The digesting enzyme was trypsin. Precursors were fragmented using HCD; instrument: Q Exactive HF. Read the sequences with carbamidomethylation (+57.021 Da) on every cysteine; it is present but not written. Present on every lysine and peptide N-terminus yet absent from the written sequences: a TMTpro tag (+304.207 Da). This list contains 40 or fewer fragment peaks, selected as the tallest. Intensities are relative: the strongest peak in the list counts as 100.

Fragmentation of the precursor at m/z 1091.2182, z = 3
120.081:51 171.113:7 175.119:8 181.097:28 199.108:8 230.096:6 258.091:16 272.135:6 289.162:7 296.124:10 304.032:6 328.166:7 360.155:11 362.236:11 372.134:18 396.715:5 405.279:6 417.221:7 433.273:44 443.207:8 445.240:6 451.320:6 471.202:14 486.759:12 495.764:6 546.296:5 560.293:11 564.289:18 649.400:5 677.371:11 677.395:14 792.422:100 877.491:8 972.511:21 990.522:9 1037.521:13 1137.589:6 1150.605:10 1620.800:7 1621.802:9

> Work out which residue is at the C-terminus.
R (arginine).

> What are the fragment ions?
120.081 -> F immonium, 171.113 -> int LG, 175.119 -> y1, 181.097 -> int PT-H2O, 199.108 -> int PT, 230.096 -> int PC-CO, 258.091 -> int PC, 272.135 -> y2-NH3, 289.162 -> y2, 360.155 -> int PFD, 362.236 -> b1, 372.134 -> int PCN, 405.279 -> a2, 417.221 -> y3, 433.273 -> b2, 471.202 -> int PCNV, 564.289 -> y4, 649.400 -> a4, 677.371 -> y5, 677.395 -> b4, 792.422 -> b5, 877.491 -> y7, 972.511 -> b7-H2O, 990.522 -> b7, 1037.521 -> y8, 1137.589 -> b8, 1150.605 -> y9, 1620.800 -> y13, 1621.802 -> y13 13C

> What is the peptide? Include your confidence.
GAPFDPTFILGCAPCNVICSIIFQNR [confident, 99%]

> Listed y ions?
y1, y2, y3, y4, y5, y7, y8, y9 and y13.

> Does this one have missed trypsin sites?
Missed sites: 0.

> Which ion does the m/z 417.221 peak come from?
It is y3 at m/z 417.221: the last 3 residues (QNR), charge 1+.